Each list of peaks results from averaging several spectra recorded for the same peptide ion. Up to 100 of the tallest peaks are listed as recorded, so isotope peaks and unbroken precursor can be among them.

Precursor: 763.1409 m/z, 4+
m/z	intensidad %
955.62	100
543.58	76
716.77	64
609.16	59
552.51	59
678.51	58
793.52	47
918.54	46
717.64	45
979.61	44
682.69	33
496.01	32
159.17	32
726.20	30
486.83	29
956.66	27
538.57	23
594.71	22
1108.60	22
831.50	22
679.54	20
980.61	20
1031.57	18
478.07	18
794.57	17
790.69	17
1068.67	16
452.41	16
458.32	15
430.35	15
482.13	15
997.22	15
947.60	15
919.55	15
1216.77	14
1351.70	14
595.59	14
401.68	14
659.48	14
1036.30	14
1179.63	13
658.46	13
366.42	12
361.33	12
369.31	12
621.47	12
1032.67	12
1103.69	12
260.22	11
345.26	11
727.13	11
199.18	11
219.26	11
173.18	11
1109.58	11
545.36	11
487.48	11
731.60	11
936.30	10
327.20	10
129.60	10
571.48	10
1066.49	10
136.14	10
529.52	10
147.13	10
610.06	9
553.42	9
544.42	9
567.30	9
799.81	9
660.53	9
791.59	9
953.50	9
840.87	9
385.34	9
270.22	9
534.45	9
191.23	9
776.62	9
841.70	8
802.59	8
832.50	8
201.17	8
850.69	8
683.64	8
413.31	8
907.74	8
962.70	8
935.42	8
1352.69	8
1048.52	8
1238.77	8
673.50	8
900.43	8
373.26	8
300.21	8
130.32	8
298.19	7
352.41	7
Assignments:
130.32,y1-NH3
136.14,imm. Y
147.13,y1
159.17,imm. W
260.22,y2
270.22,b2
352.41,b3-NH3
361.33,y3
366.42,b6^2+
369.31,b3
452.41,b8^2+
496.01,b9^2+
552.51,b10^2+
609.16,b11^2+
621.47,y5
673.50,b12-H2O^2+
678.51,y6
679.54,y6 13C
682.69,b12^2+
726.20,b13^2+
731.60,b6
790.69,b14-H2O^2+
793.52,y7
794.57,y7 13C
799.81,b14^2+
802.59,b7
907.74,b16^2+
936.30,b17^2+
979.61,y8
980.61,y8 13C
1036.30,b19^2+
1103.69,b10
1108.60,y9
1109.58,y9 13C
1179.63,y10
1216.77,b11
1351.70,y12
1352.69,y12 13C
Plausible peptides:
  IRVPQHATSLIFSFTN(deam)GAEWDGPYTLK 99%
Formula: C141H209N35O41; Monoisotopic mass: 3048.5345 Da; Intensity explained: 43%; Bonds covered: 22 of 26; Stretches of unproven order: I1-R2, P4-H6, P23-Y24

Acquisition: Taxon: Zea mays. The fragmentation method was HCD. MS2 resolution: low (0.5 m/z tolerance).